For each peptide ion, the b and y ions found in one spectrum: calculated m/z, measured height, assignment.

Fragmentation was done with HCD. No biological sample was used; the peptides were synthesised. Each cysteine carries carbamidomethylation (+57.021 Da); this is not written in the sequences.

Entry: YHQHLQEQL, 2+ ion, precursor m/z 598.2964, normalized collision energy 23
132.102(1.00) [y1]
260.160(10.00) [y2]
301.130(12.00) [b2]
389.203(6.00) [y3]
404.198(5.00) [b6²⁺]
429.188(3.00) [b3]
468.720(13.00) [b7²⁺]
516.765(7.00) [y8²⁺]
517.262(8.00) [y4]
532.749(100.00) [b8²⁺]
566.247(6.00) [b4]
630.346(3.00) [y5]
679.331(11.00) [b5]
767.405(2.00) [y6]
807.390(14.00) [b6]
895.463(5.00) [y7]
936.432(13.00) [b7]
1064.491(2.00) [b8]

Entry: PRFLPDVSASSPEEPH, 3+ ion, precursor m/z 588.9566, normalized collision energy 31
156.077(31.01) [y1]
253.130(100.00) [y2]
254.161(3.00) [b2]
304.637(42.99) [y5²⁺]
306.187(4.00) [b5²⁺]
348.153(8.00) [y6²⁺]
363.700(28.00) [b6²⁺]
382.172(10.00) [y3]
401.230(2.00) [b3]
413.235(18.99) [b7²⁺]
456.751(20.00) [b8²⁺]
492.269(4.00) [b9²⁺]
511.215(7.00) [y4]
514.314(25.00) [b4]
535.785(2.00) [b10²⁺]
608.267(66.99) [y5]
695.299(18.01) [y6]
726.393(77.00) [b6]
782.332(25.00) [y7]
825.462(27.00) [b7]
853.369(10.00) [y8]
912.494(12.00) [b8]
940.401(8.00) [y9]
983.531(7.00) [b9]
1070.563(2.00) [b10]
1157.595(2.00) [b11]

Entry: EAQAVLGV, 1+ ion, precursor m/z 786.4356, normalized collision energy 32
201.087(5.00) [b2]
288.192(4.00) [y3]
329.146(56.98) [b3]
387.260(3.00) [y4]
400.183(100.00) [b4]
499.251(37.99) [b5]
612.335(5.00) [b6]
669.357(4.00) [b7]

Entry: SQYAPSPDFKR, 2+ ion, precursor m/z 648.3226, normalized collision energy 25
175.119(3.00) [y1]
216.098(48.00) [b2]
379.161(41.99) [b3]
423.727(10.00) [y7²⁺]
450.198(22.00) [b4]
450.282(3.00) [y3]
459.246(7.00) [y8²⁺]
540.777(15.00) [y9²⁺]
604.807(2.00) [y10²⁺]
662.362(6.00) [y5]
749.394(3.00) [y6]
846.447(100.00) [y7]
917.484(25.00) [y8]
1080.547(27.00) [y9]

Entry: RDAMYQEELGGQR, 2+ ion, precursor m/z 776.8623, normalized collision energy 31
175.119(100.00) [y1]
272.135(68.16) [b2]
343.172(27.27) [b3]
383.171(13.64) [b6²⁺]
417.220(13.64) [y4]
474.213(18.18) [b4]
512.214(4.54) [b8²⁺]
530.305(77.29) [y5]
637.276(22.73) [b5]
659.347(50.00) [y6]
765.335(22.73) [b6]
788.390(18.18) [y7]
894.377(59.08) [b7]
916.448(18.18) [y8]
1023.420(90.92) [b8]
1079.512(22.73) [y9]
1136.504(45.46) [b9]
1193.526(22.73) [b10]
1210.552(13.64) [y10]
1250.547(22.73) [b11]
1281.589(59.08) [y11]
1378.606(40.92) [b12]
1396.616(45.46) [y12]